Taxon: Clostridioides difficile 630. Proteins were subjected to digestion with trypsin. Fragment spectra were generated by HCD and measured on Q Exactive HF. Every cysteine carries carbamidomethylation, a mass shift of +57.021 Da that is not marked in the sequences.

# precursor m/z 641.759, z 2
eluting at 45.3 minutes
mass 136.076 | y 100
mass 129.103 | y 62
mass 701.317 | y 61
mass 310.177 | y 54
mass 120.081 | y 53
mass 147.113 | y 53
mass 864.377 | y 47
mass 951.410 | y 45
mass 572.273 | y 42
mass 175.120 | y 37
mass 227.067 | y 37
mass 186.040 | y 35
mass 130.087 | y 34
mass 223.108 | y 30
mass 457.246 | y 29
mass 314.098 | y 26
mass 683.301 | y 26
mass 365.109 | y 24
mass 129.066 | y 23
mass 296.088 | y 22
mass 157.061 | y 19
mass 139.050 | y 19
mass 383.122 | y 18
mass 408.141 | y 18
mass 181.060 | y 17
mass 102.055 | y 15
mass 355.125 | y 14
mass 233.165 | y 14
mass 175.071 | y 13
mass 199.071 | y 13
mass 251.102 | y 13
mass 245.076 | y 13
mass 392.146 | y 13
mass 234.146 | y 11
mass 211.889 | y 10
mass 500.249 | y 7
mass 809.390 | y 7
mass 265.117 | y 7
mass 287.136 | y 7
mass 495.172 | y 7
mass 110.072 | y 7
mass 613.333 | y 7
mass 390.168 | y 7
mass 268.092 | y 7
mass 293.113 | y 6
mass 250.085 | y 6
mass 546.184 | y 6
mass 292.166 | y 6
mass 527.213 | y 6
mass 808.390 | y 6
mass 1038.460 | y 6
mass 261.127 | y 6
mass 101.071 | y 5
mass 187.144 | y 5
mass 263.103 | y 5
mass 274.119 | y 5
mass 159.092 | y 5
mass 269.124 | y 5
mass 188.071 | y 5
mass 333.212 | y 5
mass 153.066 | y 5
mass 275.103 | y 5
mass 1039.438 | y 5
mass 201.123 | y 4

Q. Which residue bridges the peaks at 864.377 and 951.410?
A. Spacing 87.033 -> serine (S), residue mass 87.032.

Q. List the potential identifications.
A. EDSSYEDFYK [0.99]

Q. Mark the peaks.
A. 136.076: immonium Y, 129.103: y1-18, 701.317: y5, 310.177: y2, 120.081: immonium F, 147.113: y1, 864.377: y6, 951.410: y7, 572.273: y4, 227.067: b2-18, 130.087: y1-17, 223.108: int. SY-28, 457.246: y3, 314.098: b3-18, 683.301: y5-18, 157.061: int. SS-18, 408.141: int. YED, 102.055: a1, 175.071: int. SS, 251.102: int. SY, 245.076: b2, 392.146: int. EDF, 265.117: int. YE-28, 495.172: int. SYED, 293.113: int. YE, 292.166: y2-18, 263.103: int. DF, 275.103: int. YE-18